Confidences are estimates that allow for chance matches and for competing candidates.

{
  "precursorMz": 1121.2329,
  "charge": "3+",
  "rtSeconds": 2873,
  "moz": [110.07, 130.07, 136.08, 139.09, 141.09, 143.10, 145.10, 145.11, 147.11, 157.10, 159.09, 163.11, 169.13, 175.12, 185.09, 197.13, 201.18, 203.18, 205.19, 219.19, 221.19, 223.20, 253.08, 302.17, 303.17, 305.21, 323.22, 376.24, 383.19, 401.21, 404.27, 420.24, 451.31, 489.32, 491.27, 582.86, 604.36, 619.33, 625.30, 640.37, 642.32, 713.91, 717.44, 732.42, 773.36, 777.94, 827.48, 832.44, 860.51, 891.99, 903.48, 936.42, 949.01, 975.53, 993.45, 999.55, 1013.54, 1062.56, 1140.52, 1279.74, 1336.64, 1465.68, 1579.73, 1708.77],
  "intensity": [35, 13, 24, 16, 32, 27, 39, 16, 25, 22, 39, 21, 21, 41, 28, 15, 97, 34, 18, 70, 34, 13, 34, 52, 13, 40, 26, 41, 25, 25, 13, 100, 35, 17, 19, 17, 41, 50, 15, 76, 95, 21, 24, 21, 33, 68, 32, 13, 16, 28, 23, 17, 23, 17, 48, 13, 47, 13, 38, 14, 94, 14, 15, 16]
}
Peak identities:
175.12 y1 +R
401.21 y3 +PE
642.32 y6 +PGS
773.36 y7 +M
936.42 y8 +Y
993.45 y9 +G
1140.52 y10 +F
1336.64 y12 +PV
1465.68 y13 +E
1579.73 y14 +N
1708.77 y15 +E
420.24 b1 +[iTRAQ8plex]-D
491.27 b2 +A
619.33 b3 +Q
732.42 b4 +I
582.86 b5++ +K[iTRAQ8plex]
1279.74 b6 +D
640.37 b6++
713.91 b7++ +F
777.94 b8++ +Q
827.48 b9++ +V
891.99 b10++ +E
949.01 b11++ +N
1013.54 b12++ +E
625.30 y6-NH3
157.10 internal-SP-CO
169.13 internal-PV-CO
185.09 internal-SP
197.13 internal-PV
136.08 imm(Y)
Ranked matches:
1. [iTRAQ8plex]-DAQIK[iTRAQ8plex]DFQVENEPVFGYMPGSPER | almost certain, 99%
PTMs: an iTRAQ 8-plex tag on the N-terminus and an iTRAQ 8-plex tag on K5
Precursor mass error: -4.2 ppm
Intensity explained: 52%
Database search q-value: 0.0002
From protein: Multifunctional fusion protein (P5CDh, A0A3Q9QX36)
Residues: 27-50
Species: Penaeus vannamei
Neutral mass: 3360.677 Da
Order not fixed by the main ion series: P13-V14, P19-S21, P22-E23

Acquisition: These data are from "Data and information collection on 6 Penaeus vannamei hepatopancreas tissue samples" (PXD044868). The sample was sourced from Penaeus vannamei. Recorded for this sample: material: hepatopancreas; treatment: white spot syndrome virus infection; time: 12 h post infection. The sample was digested using trypsin. Which instrument? Q Exactive HF.